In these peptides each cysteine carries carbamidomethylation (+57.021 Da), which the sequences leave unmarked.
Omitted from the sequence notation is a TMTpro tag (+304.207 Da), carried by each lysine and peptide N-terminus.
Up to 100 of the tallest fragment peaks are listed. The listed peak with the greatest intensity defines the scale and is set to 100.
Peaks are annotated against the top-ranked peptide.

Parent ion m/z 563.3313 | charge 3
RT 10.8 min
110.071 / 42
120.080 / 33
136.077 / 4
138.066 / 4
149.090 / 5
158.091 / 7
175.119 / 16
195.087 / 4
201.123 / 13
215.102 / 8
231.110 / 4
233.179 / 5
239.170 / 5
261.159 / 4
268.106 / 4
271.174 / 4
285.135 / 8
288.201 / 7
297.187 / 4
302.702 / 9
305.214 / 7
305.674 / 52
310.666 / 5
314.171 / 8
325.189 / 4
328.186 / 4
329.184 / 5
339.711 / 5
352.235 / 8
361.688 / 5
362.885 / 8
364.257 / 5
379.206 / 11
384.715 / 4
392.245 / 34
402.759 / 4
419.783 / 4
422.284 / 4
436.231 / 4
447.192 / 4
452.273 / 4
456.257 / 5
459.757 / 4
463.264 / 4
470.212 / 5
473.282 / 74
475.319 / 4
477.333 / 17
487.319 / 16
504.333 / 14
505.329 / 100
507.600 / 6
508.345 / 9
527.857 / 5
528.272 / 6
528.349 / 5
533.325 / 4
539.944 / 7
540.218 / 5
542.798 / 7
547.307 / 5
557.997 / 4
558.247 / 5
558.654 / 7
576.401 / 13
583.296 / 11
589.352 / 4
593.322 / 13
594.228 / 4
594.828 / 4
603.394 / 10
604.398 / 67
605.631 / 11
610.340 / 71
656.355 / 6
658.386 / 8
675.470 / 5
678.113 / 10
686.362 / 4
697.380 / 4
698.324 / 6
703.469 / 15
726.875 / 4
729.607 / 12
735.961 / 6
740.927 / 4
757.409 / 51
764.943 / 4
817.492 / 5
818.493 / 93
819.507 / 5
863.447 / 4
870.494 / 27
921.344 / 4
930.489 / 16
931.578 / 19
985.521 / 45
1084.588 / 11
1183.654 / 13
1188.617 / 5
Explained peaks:
- H immonium, 110.071
- F immonium, 120.080
- y1-NH3, 158.091
- y1, 175.119
- internal HG, 195.087
- internal VD, 215.102
- internal LF, 261.159
- y2-NH3, 271.174
- internal FH, 285.135
- y2, 288.201
- whole tag, 305.214
- y5²⁺, 305.674
- internal VVD, 314.171
- internal VDL, 328.186
- y6²⁺, 379.206
- b1, 392.245
- internal HGQL, 436.231
- y4-NH3, 456.257
- internal FHGQ, 470.212
- y4, 473.282
- a2, 477.333
- b2-H2O, 487.319
- b2, 505.329
- y9²⁺, 542.798
- a3, 576.401
- b3, 604.398
- y5, 610.340
- a4, 675.470
- b4, 703.469
- y6, 757.409
- b5, 818.493
- y7, 870.494
- b6, 931.578
- y8, 985.521
- y9, 1084.588
- y10, 1183.654
Proposed peptide: SIVVDLFHGQLR - 99%
Chemical formula: C71[13C]7H127N19[15N]2O20
Mass error: -1.2 ppm
Matched intensity: 70%
From protein: Ubiquitin carboxyl-terminal hydrolase 32 (USP32, Q8NFA0)
Protein positions: 877-888
Precursor neutral mass: 1686.972 Da

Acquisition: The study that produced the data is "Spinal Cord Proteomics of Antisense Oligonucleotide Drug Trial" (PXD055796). The sample material stems from Homo sapiens. Sample details: run type: fraction series; material: spinal cord tissue; extract: high-pH reversed-phase peptide fraction; fraction: 25. Proteins were subjected to digestion with trypsin. Run on Orbitrap Astral, fragmented with HCD.